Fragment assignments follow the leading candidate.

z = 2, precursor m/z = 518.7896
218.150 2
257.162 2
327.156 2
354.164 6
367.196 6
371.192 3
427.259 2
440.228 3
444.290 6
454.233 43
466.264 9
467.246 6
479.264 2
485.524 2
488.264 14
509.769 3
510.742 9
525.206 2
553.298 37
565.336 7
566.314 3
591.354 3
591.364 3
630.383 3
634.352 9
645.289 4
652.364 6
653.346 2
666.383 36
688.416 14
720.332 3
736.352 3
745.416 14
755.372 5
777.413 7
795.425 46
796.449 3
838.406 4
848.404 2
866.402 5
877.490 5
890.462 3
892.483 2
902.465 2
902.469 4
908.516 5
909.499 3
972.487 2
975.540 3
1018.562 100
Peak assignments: 795.43 [y7]; 454.23 [y4]; 553.30 [y5]; 666.38 [y6]; 466.26 [b4-H2O]; 565.34 [b5-H2O]; 777.41 [y7-H2O]; 354.16 [b3-NH3]; 367.20 [y3]; 467.25 [b4-NH3]; 652.36 [b6-H2O]; 908.52 [y8]; 371.19 [b3]; 566.31 [b5-NH3]; 890.46 [b8]; 653.35 [b6-NH3]
Best candidate: QLELVSYGK (near certain, 99%)
PTMs: none; Precursor error: +4.4 ppm; Matched intensity: 48%; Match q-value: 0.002; Order not fixed by the main ion series: Y7-G8

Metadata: Digest: trypsin. Instrument | timsTOF HT.